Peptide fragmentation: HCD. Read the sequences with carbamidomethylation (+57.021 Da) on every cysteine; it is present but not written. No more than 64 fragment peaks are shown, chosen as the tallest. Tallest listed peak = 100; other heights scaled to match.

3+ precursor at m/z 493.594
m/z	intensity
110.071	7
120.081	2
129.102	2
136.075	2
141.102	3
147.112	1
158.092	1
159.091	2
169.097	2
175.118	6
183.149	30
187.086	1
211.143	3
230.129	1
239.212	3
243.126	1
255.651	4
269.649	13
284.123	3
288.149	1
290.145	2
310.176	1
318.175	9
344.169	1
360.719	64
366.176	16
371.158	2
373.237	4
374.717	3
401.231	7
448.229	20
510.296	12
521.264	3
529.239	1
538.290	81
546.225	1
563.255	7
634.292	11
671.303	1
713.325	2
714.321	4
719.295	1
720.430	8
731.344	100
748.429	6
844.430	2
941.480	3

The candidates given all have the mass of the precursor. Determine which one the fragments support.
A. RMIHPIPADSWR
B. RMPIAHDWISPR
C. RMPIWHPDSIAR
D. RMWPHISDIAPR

A, sequence RMIHPIPADSWR.

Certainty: 99%
What each peak is:
175.12: y1
448.23: y3
563.26: y4
634.29: y5
731.34: y6
366.18: y6++
844.43: y7
941.48: y8
288.15: b2
401.23: b3
538.29: b4
269.65: b4++
318.18: b5++
748.43: b6
374.72: b6++
158.09: y1-NH3
344.17: y2-NH3
546.23: y4-NH3
714.32: y6-NH3
521.26: b4-NH3
373.24: a3
510.30: a4
720.43: a6
141.10: int. PA-CO
169.10: int. PA
183.15: int. PI-CO
211.14: int. PI
284.12: int. PAD
371.16: int. PADS
110.07: immonium H
159.09: immonium W